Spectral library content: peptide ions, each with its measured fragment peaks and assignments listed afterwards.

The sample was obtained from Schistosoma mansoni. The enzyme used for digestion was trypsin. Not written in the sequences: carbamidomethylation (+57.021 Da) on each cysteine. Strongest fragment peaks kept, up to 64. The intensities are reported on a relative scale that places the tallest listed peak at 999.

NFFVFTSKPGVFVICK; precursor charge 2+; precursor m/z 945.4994
130.086	184	y1-NH3
136.076	382	?
147.113	262	y1
155.082	101	?
167.082	96	?
169.134	103	?
171.114	94	?
175.119	286	?
183.113	131	?
183.149	106	?
185.093	107	?
187.145	88	?
197.128	124	?
199.108	117	?
201.123	211	?
212.103	140	?
215.139	105	?
219.149	102	?
226.155	213	?
228.134	127	?
229.081	160	?
229.117	196	?
234.123	408	a2
244.165	172	?
245.076	413	?
247.144	124	?
251.150	134	?
254.149	127	int(PGV)
259.091	143	?
262.117	291	b2
307.143	248	y2
312.154	140	?
317.177	124	?
323.207	257	?
341.219	152	?
358.125	548	?
366.177	173	?
374.119	311	?
401.219	184	int(PGVF)
409.186	783	b3
420.227	101	y3
431.259	273	?
479.261	92	?
487.167	999	?
491.220	88	?
500.289	259	int(PGVFV)
508.256	90	b4
548.245	171	?
555.222	108	?
566.367	672	?
586.234	583	?
597.337	92	?
663.272	171	?
757.437	95	?
778.305	107	?
785.329	571	?
871.358	114	?
877.369	184	?
919.507	393	y8
951.400	98	?
976.442	157	?
1134.627	95	y10
1160.565	95	?
1371.772	98	?
Chance of being right: 99%

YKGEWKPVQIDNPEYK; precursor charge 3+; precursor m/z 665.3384
143.118	57	?
147.113	254	y1
159.091	608	imm W
169.133	247	int(PV-CO)
171.112	62	?
175.119	143	?
187.071	106	int(GE)
187.144	79	?
197.128	206	int(PV)
199.107	82	int(PE-CO)
199.180	105	?
201.123	200	?
204.134	69	?
212.103	69	int(NP)
215.138	68	?
227.102	220	int(PE)
227.175	65	?
228.134	66	int(VQ)
242.149	117	int(QI)
247.144	148	?
275.139	150	b2-NH3
292.165	252	b2
298.154	344	?
310.176	501	y2
315.179	265	int(WK)
325.187	253	int(PVQ)
339.111	82	?
343.162	101	int(IDN)
359.027	70	?
371.239	61	?
373.149	91	int(GEW)
390.165	117	int(PEY)
400.220	70	?
421.206	67	y3-H2O
427.300	60	?
449.237	75	?
480.246	138	?
501.246	87	int(KGEW)
536.271	520	y4
553.300	125	int(PVQID)
593.331	107	?
598.298	70	?
629.341	66	?
633.286	95	y5-NH3
650.314	383	y5
667.342	191	int(PVQIDN)
765.340	221	y6
789.443	225	?
792.407	61	b6
796.470	289	?
878.421	283	y7
893.440	63	?
902.499	58	?
988.462	114	?
989.455	237	y8-NH3
1006.484	217	y8
1091.573	129	?
1105.545	57	y9
1116.556	115	?
1167.577	89	?
1185.589	115	?
1202.604	999	y10
1330.697	170	y11
1702.854	66	y14
Chance of being right: 99%

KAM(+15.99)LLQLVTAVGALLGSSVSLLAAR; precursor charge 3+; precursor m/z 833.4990
173.128	66	int(VT-CO)
175.119	323	y1
185.165	77	int(LV-CO)
186.124	172	?
187.143	98	?
197.128	82	?
199.180	163	int(LL-CO)
201.123	227	int(VT)
213.159	76	int(LV)
215.139	177	?
227.175	91	int(LL)
229.118	71	?
242.151	48	int(LQ)
244.092	44	?
244.165	49	?
246.155	44	y2
296.197	83	?
299.061	51	?
300.157	48	?
314.170	62	?
317.192	76	y3
329.185	62	?
350.136	48	?
355.071	93	?
359.028	44	?
369.249	234	int(LLAA)
382.211	45	?
408.246	59	?
451.229	64	?
477.179	46	?
498.796	96	b9-H2O^2+
499.298	190	b9-NH3^2+
501.315	46	?
508.305	73	?
523.253	46	?
573.341	75	b5
612.862	53	b12-NH3^2+
615.358	128	?
621.367	215	b12^2+
630.390	209	y6
663.863	52	?
701.403	253	b6
729.458	74	y7
814.477	218	b7
816.491	105	y8
828.470	75	?
897.442	73	?
903.523	277	y9
915.503	234	?
935.445	68	?
960.548	999	y10
1036.459	51	?
1067.626	262	b10-H2O
1073.643	314	y11
1085.639	116	b10
1093.513	102	?
1157.525	97	?
1193.678	80	?
1225.707	95	?
1314.765	74	y14
1725.265	77	?
1741.244	72	?
2051.556	98	?
2071.910	373	?
Chance of being right: 99%

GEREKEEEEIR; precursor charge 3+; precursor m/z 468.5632
101.107	39	imm K
102.055	159	imm E
110.071	564	?
112.087	93	imm R-NH3
115.087	64	?
116.071	41	?
120.081	198	?
129.102	999	?
130.086	237	?
136.076	180	?
141.066	38	?
147.112	255	?
149.023	280	?
158.092	105	y1-NH3
159.076	61	a2
173.128	44	?
175.119	454	y1
181.109	66	?
187.071	34	b2
195.113	70	?
197.128	63	?
201.123	94	?
209.104	88	?
219.149	61	?
226.118	47	?
234.145	82	?
241.081	42	?
244.165	34	?
257.123	42	?
271.177	34	y2-NH3
274.187	34	?
288.203	225	y2
303.214	47	?
312.178	59	?
331.198	87	?
343.170	54	b3
371.240	84	?
411.245	160	?
416.297	101	?
417.243	95	y3
429.269	51	?
444.220	56	a4
472.214	54	b4
482.244	51	?
489.242	102	?
528.276	41	y4-H2O
541.311	81	?
546.286	133	y4
558.316	102	?
600.310	75	b5
603.343	55	?
640.414	228	?
652.314	35	?
658.431	67	?
659.347	94	?
675.334	99	y5
676.377	75	?
704.377	69	?
711.347	154	b6-H2O
727.410	111	?
729.341	108	b6
806.413	104	?
935.543	69	?
1385.660	43	?
Chance of being right: 99%

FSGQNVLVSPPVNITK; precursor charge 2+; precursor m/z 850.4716
120.081	176	imm F
129.102	167	y1-H2O
130.086	54	y1-NH3
136.076	231	?
147.113	90	y1
173.128	54	?
175.119	243	?
183.113	57	?
187.144	71	?
197.128	59	?
200.139	98	?
201.124	137	?
215.138	87	?
228.134	71	?
229.117	68	?
235.105	60	b2
252.133	60	?
270.144	154	?
284.160	85	?
294.180	57	?
343.161	64	?
355.196	54	?
369.249	54	?
371.166	63	?
373.208	94	?
401.287	84	?
402.244	88	?
408.223	87	?
475.288	81	y4
493.312	79	?
497.312	56	?
501.316	87	?
521.306	90	?
577.314	59	?
588.275	61	?
600.382	146	?
603.346	229	?
628.345	59	?
671.410	62	y6
687.377	123	?
715.414	106	?
768.460	610	y7
802.404	72	?
828.495	115	?
855.501	202	y8
872.447	999	?
915.491	68	?
947.478	59	?
954.568	62	y9
957.535	90	?
987.479	62	?
1067.653	64	y10
1071.581	193	?
1075.537	76	?
1116.517	131	?
1199.635	201	?
1202.641	55	?
1229.603	145	?
1263.594	85	?
1289.664	57	?
1300.644	119	?
1314.652	90	?
1376.667	108	?
1428.707	100	?
Chance of being right: 99%